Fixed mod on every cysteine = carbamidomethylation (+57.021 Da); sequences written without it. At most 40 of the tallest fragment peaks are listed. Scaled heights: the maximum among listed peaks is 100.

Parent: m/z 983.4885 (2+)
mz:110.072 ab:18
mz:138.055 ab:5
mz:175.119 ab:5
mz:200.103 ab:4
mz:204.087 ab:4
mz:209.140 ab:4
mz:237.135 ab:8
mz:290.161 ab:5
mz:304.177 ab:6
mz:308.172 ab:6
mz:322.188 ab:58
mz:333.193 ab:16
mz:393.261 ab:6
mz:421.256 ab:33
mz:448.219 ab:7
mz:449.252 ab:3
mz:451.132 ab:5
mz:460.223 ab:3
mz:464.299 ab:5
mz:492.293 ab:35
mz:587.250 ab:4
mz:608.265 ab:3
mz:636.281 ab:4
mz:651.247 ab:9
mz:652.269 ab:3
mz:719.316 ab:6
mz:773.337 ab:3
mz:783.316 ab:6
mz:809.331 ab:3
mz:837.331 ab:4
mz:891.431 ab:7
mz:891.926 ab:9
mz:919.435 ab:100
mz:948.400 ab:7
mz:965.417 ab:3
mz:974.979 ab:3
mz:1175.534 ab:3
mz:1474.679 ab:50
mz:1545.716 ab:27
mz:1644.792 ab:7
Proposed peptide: ALHVAPTTNLGGPECCLR (confidence 90%)
PTMs: only the fixed ones | Formula: C82H136N26O26S2 | Calculated mass: 1964.9561 Da | Matched intensity: 60% | Measured neutral mass: 1964.962 Da
Peak annotations: 175.119 (y1) | 608.265 (y4) | 948.400 (y8) | 1175.534 (y10) | 1474.679 (y13) | 1545.716 (y14) | 1644.792 (y15) | 891.431 (y16^2) | 322.188 (b3) | 421.256 (b4) | 492.293 (b5) | 304.177 (b3-H2O) | 393.261 (a4) | 464.299 (a5) | 974.979 (p-NH3^2) | 209.140 (int. HV-CO) | 237.135 (int. HV) | 308.172 (int. HVA) | 110.072 (H immonium) | 891.926 (y16^2 iso1)

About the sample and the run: Organism(s): Homo sapiens. The sample: material: kidney tissue; method: LC-MS/MS, Q Exactive HF. Protein digestion was performed with trypsin. Note that fragmentation was by HCD.